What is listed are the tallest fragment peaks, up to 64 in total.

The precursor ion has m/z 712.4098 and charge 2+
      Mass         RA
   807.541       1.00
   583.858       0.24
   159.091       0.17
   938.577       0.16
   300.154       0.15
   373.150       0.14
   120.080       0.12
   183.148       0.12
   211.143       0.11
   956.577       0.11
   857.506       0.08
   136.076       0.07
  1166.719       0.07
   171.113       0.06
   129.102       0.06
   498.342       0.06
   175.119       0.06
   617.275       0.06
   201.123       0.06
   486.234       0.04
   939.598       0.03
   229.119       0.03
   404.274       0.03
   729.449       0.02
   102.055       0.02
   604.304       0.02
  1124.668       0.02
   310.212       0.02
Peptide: IGEWMPVLPILR
Estimated probability: 99%
Also possible: none found
Mods: none
Calculated mass: 1422.8057 Da
Precursor mass error: -0.5 ppm
Source protein: Porin-like protein (galP-I, Q88NN4)
Organism: Pseudomonas putida
Residues whose order the peaks leave open: I1-G2, P6-L8, P9-L11
Peak identities:
102.055: Imm-E
159.091: Imm-W
171.113: b2
175.119: y1
183.148: int(LP-CO)
211.143: int(LP)
300.154: b3
310.212: int(PVL)
373.150: int(GEW)
404.274: y7(2+)
486.234: b4
498.342: y4
617.275: b5
807.541: y7
938.577: y8
1124.668: y9

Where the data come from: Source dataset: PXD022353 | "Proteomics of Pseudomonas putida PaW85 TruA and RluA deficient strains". Sample organism: Pseudomonas putida KT2440. Conditions of this sample: strain: PaW85 (KT2440 isogenic); material: whole cells; genotype: wild type; medium: M9 glucose + casamino acids; time: mid-log phase. Protease used: trypsin. The mass spectrometer was LTQ Orbitrap XL.